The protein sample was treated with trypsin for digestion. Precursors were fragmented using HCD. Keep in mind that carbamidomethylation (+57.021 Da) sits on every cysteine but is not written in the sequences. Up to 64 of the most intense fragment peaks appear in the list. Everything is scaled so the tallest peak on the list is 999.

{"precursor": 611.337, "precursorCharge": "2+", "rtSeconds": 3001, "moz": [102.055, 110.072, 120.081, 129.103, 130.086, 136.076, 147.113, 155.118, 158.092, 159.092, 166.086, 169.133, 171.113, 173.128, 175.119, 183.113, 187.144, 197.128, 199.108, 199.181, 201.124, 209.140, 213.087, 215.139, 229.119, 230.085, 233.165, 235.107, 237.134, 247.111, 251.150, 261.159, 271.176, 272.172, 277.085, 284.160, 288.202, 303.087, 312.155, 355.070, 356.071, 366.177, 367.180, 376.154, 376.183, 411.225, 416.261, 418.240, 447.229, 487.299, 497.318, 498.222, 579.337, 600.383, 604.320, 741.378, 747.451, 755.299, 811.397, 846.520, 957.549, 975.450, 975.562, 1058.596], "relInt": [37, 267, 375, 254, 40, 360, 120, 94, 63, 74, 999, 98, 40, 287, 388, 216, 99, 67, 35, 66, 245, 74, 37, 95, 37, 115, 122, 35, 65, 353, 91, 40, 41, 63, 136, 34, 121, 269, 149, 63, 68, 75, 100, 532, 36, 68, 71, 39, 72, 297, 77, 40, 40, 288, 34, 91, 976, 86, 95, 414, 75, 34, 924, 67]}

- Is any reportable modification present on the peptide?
  Yes, modified as follows: oxidation on M2.

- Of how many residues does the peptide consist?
  Length: 10 residues.

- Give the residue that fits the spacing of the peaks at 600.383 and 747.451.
  It works out to 147.068, which fits phenylalanine (F) (residue mass 147.068).

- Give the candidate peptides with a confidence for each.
  * VM(ox)EVFLAQLR (confidence 0.99)

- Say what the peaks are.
  Imm-E 102.055
Imm-F 120.081
y1-NH3 158.092
y1 175.119
b2-CH4SO 183.113
int EV-CO 201.124
int EV 229.119
int FL-CO 233.165
b2 247.111
int FL 261.159
y2-NH3 271.176
int M(ox)E 277.085
y2 288.202
b3-CH4SO 312.155
b3 376.154
b4-CH4SO 411.225
y3 416.261
y4 487.299
p-CH4SO++ 579.337
y5 600.383
y6 747.451
y7 846.520
y8-H2O 957.549
y8 975.562
y9-CH4SO 1058.596

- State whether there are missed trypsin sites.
  There are none.

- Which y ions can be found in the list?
  y1, y2, y3, y4, y5, y6, y7 and y8.